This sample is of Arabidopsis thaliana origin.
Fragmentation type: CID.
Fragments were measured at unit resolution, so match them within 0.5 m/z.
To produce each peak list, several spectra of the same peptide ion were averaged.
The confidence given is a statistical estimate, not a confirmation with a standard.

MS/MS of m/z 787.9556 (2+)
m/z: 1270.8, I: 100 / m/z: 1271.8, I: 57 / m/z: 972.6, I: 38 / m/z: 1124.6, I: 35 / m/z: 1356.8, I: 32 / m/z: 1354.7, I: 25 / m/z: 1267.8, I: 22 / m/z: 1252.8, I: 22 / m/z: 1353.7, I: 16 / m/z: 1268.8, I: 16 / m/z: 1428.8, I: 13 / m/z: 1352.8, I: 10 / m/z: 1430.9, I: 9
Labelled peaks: 1124.6 (b7)
Suggested sequence: [iTRAQ8plex]-EAVFPFEK[iTRAQ8plex] - 60% or none of these - 40%